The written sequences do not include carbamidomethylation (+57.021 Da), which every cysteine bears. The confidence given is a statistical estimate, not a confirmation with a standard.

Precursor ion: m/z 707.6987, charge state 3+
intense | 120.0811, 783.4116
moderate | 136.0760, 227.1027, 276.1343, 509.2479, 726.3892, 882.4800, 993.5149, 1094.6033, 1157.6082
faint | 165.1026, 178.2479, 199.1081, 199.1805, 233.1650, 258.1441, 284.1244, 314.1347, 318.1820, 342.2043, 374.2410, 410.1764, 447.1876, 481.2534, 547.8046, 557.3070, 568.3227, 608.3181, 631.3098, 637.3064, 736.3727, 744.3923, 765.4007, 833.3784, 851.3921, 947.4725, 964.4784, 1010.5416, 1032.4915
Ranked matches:
- YGPESIGFIFQVGGTGHVQK: probable
Calculated mass: 2120.0691 Da; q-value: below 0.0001; Measured neutral mass: 2120.074 Da; Stretches of unproven order: Y1-E4, S5-F8, G14-T15, G16-H17, V18-K20
Ions assigned:
- imm F, 120.08
- imm Y, 136.08
- PE-CO internal, 199.11
- PE internal, 227.10
- y2-NH3, 258.14
- FQ internal, 276.13
- GPE internal, 284.12
- PES internal, 314.13
- IGF internal, 318.18
- y3, 374.24
- b4, 447.19
- y5, 568.32
- PESIGF internal, 631.31
- y7, 726.39
- y8-H2O, 765.40
- y8, 783.41
- b8-H2O, 833.38
- b8, 851.39
- y9, 882.48
- b9, 964.48
- y10-NH3, 993.51
- y10, 1010.54
- y11, 1157.61

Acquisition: The sample comes from Moorella thermoacetica ATCC 39073. Sample conditions: strain: ATCC 39073. The protease here was trypsin. Spectra were acquired by HCD fragmentation; the instrument was Orbitrap Fusion Lumos.